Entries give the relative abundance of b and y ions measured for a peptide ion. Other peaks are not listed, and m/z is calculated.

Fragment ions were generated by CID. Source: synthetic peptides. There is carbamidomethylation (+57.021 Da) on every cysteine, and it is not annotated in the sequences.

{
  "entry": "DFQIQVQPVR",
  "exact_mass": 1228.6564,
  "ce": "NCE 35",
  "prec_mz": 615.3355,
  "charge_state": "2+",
  "peaks": [[175.12,200,"y1"],[263.10,400,"b2"],[371.24,10000,"y3"],[391.16,2900,"b3"],[484.29,2400,"y8²⁺"],[499.30,6201,"y4"],[504.25,3301,"b4"],[557.82,400,"y9²⁺"],[598.37,4199,"y5"],[632.30,1500,"b5"],[726.43,5200,"y6"],[731.37,7598,"b6"],[839.51,3000,"y7"],[859.43,6099,"b7"],[956.48,100,"b8"],[967.57,400,"y8"],[1055.55,2000,"b9"]]
}

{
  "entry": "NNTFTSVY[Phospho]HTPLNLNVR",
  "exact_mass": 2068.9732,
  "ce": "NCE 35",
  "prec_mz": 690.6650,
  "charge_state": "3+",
  "peaks": [[229.09,1000,"b2"],[251.16,200,"y4²⁺"],[330.14,700,"b3"],[388.23,500,"y3"],[413.25,600,"y7²⁺"],[463.77,300,"y8²⁺"],[477.21,400,"b4"],[501.31,300,"y4"],[532.30,300,"y9²⁺"],[578.26,400,"b5"],[615.36,1400,"y5"],[623.25,1200,"b10²⁺"],[653.82,2500,"y10²⁺"],[665.29,600,"b6"],[671.78,2100,"b11²⁺"],[703.35,700,"y11²⁺"],[728.44,500,"y6"],[746.87,2800,"y12²⁺"],[764.36,200,"b7"],[785.34,300,"b13²⁺"],[797.39,7900,"y13²⁺"],[825.49,2200,"y7"],[841.88,300,"b14²⁺"],[870.93,10000,"y14²⁺"],[921.45,8501,"y15²⁺"],[926.54,500,"y8"],[948.44,200,"b16²⁺"],[978.47,400,"y16²⁺"]]
}

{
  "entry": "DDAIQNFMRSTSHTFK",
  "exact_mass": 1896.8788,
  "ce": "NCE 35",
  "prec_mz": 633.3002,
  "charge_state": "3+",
  "peaks": [[231.06,600,"b2"],[302.10,1801,"b3"],[415.18,500,"b4"],[482.25,500,"y8²⁺"],[532.29,300,"y4"],[543.24,100,"b5"],[546.25,200,"b9²⁺"],[547.77,500,"y9²⁺"],[589.77,100,"b10²⁺"],[619.32,500,"y5"],[621.31,2000,"y10²⁺"],[678.33,2400,"y11²⁺"],[742.36,10000,"y12²⁺"],[752.34,100,"b13²⁺"],[798.90,4399,"y13²⁺"],[802.86,300,"b14²⁺"],[804.35,100,"b7"],[807.40,300,"y7"],[834.42,3601,"y14²⁺"],[876.39,400,"b15²⁺"]]
}

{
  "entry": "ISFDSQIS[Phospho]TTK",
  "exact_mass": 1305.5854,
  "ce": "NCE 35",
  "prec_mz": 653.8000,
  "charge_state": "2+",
  "peaks": [[201.12,1500,"b2"],[248.16,500,"y2"],[315.15,400,"y5²⁺"],[348.19,600,"b3"],[349.21,1700,"y3"],[379.18,200,"y6²⁺"],[422.69,300,"y7²⁺"],[463.22,3899,"b4"],[480.21,1000,"y8²⁺"],[516.21,7598,"y4"],[550.25,2700,"b5"],[553.74,10000,"y9²⁺"],[597.26,5601,"y10²⁺"],[629.29,5601,"y5"],[678.31,1200,"b6"],[757.35,600,"y6"],[791.39,3201,"b7"],[844.38,6099,"y7"],[958.39,400,"b8"],[959.41,3701,"y8"],[1059.44,200,"b9"],[1106.48,5898,"y9"],[1160.49,400,"b10"],[1193.51,2400,"y10"]]
}

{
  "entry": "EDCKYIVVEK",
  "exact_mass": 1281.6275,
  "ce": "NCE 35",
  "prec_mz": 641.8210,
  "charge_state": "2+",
  "peaks": [[245.08,100,"b2"],[276.16,900,"y2"],[375.22,1100,"y3"],[405.11,500,"b3"],[439.77,300,"y7²⁺"],[454.71,200,"b7²⁺"],[474.29,1400,"y4"],[504.25,200,"b8²⁺"],[519.79,10000,"y8²⁺"],[533.20,200,"b4"],[568.77,400,"b9²⁺"],[577.30,1700,"y9²⁺"],[587.38,1700,"y5"],[696.27,300,"b5"],[750.44,2400,"y6"],[809.35,500,"b6"],[878.53,800,"y7"],[908.42,500,"b7"],[1007.49,800,"b8"],[1038.57,400,"y8"],[1136.53,1200,"b9"],[1153.59,200,"y9"]]
}

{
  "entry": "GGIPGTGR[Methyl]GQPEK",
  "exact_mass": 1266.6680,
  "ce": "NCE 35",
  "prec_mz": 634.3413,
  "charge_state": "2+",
  "peaks": [[373.21,900,"y3"],[448.24,500,"b10²⁺"],[520.78,10000,"y10²⁺"],[558.29,100,"y5"],[577.32,300,"y11²⁺"],[605.83,200,"y12²⁺"],[785.43,200,"y7"],[886.47,100,"y8"],[895.47,1400,"b10"],[943.50,300,"y9"],[1040.55,1300,"y10"],[1121.57,300,"b12"]]
}

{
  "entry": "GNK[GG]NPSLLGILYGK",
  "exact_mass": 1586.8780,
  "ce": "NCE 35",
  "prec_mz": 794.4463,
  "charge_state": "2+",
  "peaks": [[367.20,1200,"y3"],[414.21,1200,"b3"],[480.28,2600,"y4"],[482.30,100,"y9²⁺"],[528.25,1400,"b4"],[587.85,100,"y11²⁺"],[593.37,400,"y5"],[625.31,200,"b5"],[650.39,2700,"y6"],[692.88,100,"b12²⁺"],[708.91,2800,"y12²⁺"],[712.34,200,"b6"],[763.47,2100,"y7"],[765.94,400,"y13²⁺"],[825.42,700,"b7"],[876.56,600,"y8"],[938.51,1500,"b8"],[963.59,500,"y9"],[995.53,200,"b9"],[1060.64,10000,"y10"],[1108.61,1801,"b10"],[1174.68,3101,"y11"],[1221.69,1000,"b11"],[1384.76,900,"b12"],[1441.78,100,"b13"]]
}

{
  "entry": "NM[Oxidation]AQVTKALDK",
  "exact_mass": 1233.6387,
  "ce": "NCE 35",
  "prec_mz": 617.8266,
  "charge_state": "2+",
  "peaks": [[262.09,4500,"b2"],[333.12,1000,"b3"],[375.22,1000,"y3"],[446.26,2500,"y4"],[461.18,1000,"b4"],[487.26,1500,"b9²⁺"],[544.77,500,"b10²⁺"],[560.25,3000,"b5"],[560.81,3501,"y10²⁺"],[574.36,2000,"y5"],[661.30,500,"b6"],[675.40,3501,"y6"],[774.47,3501,"y7"],[789.39,500,"b7"],[860.43,1000,"b8"],[902.53,3000,"y8"],[973.51,10000,"b9"],[1088.54,3999,"b10"]]
}

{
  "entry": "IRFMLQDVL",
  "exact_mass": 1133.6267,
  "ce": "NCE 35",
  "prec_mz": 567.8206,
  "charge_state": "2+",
  "peaks": [[231.17,400,"y2"],[270.19,300,"b2"],[346.20,400,"y3"],[417.26,100,"b3"],[452.74,2400,"b7²⁺"],[474.26,900,"y4"],[502.27,10000,"b8²⁺"],[511.28,700,"y8²⁺"],[548.30,600,"b4"],[587.34,300,"y5"],[661.39,900,"b5"],[789.44,1300,"b6"],[865.45,300,"y7"],[904.47,2000,"b7"],[1003.54,1000,"b8"]]
}

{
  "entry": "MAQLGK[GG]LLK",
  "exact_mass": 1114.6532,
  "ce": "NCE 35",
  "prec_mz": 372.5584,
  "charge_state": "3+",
  "peaks": [[130.60,200,"y2²⁺"],[147.11,5498,"y1"],[187.14,600,"y3²⁺"],[203.08,800,"b2"],[260.20,5200,"y2"],[308.21,600,"y4²⁺"],[331.14,1100,"b3"],[336.72,1899,"y5²⁺"],[372.20,200,"b6²⁺"],[393.27,1100,"y6²⁺"],[428.74,1300,"b7²⁺"],[444.23,1600,"b4"],[457.30,2500,"y7²⁺"],[485.28,1801,"b8²⁺"],[492.81,10000,"y8²⁺"],[501.25,7598,"b5"],[615.42,1300,"y4"],[672.44,900,"y5"],[743.39,200,"b6"],[785.52,800,"y6"],[856.47,200,"b7"]]
}